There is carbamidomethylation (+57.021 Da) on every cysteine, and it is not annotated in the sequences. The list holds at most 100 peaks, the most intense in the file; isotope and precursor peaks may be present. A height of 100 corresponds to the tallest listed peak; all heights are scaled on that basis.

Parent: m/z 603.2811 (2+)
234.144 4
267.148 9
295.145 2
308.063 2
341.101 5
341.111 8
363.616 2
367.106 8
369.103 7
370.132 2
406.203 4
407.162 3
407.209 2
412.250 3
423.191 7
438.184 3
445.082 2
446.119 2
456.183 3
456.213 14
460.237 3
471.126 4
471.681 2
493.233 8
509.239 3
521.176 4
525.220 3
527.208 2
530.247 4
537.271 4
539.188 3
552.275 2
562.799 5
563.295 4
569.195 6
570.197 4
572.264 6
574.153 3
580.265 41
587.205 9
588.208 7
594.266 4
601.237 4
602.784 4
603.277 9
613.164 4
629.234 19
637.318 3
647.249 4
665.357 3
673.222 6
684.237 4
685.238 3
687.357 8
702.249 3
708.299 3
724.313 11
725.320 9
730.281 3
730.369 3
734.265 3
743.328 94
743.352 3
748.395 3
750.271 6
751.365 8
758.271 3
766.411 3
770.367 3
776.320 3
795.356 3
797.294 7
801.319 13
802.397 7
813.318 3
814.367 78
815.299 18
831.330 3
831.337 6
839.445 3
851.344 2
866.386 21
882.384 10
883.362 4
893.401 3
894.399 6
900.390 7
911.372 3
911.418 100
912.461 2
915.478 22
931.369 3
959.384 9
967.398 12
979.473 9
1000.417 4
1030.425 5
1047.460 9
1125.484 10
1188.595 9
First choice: FFPAYSSSGSR, 99%
PTMs: none
Error: -3.0 ppm
Matched intensity: 43%
Bonds covered: 6 of 10
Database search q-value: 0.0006
Observed mass: 1204.548 Da
Order not fixed by the main ion series: S8-R11
Assigned peaks:
- a2, 267.148
- b2, 295.145
- y4, 406.203
- y9^2+, 456.213
- y5, 493.233
- y6, 580.265
- p^2+, 603.277
- y7, 743.328
- y8, 814.367
- y9-18, 893.401
- y9-17, 894.399
- y9, 911.418

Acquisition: For digestion, trypsin was used. Instrument used: timsTOF Pro.